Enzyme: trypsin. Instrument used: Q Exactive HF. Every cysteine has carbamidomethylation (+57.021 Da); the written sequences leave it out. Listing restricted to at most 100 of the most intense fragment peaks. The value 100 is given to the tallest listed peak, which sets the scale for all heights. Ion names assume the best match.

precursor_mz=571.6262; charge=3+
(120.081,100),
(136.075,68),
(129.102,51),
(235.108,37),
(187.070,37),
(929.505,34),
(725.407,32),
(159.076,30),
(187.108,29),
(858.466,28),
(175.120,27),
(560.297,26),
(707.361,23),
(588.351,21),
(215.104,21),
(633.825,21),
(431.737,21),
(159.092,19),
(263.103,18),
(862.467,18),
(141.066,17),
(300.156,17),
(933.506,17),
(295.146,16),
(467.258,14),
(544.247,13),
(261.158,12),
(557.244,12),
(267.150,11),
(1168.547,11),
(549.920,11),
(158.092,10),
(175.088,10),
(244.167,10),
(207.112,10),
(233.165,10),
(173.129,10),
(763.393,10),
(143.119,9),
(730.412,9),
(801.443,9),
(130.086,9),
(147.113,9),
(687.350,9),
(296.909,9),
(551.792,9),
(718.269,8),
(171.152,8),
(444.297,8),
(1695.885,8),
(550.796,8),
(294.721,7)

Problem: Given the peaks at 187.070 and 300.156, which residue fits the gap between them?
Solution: Here the gap is 113.086, a match for leucine or isoleucine (L/I) with its residue mass of 113.084.

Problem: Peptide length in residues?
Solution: Number of residues: 14.

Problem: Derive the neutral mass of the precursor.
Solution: Take the m/z, subtract 1.00728, multiply what remains by 3, and you get 1711.857 Da.

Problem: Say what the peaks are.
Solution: 120.081 [imm(F)], 158.092 [y1-NH3+], 159.076 [a2+], 159.092 [imm(W)], 175.120 [y1+], 187.070 [b2+], 233.165 [int. LF-CO], 261.158 [int. LF], 267.150 [int. FF-CO], 295.146 [int. FF], 300.156 [b3+], 431.737 [y7++], 467.258 [y8++], 551.792 [y9-NH3++], 560.297 [y9++], 588.351 [y5+], 633.825 [y10++], 707.361 [y11++], 725.407 [y6+], 862.467 [y7+], 933.506 [y8+]

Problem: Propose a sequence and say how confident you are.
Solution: GELFFWAHHQLTAR
Confidence in the match: 99%
Probably co-isolated: DVAGAEALLER (2+, m/z 572.30): 215.104 [b2+], 730.412 [y6+], 801.443 [y7+], 858.466 [y8+], 929.505 [y9+]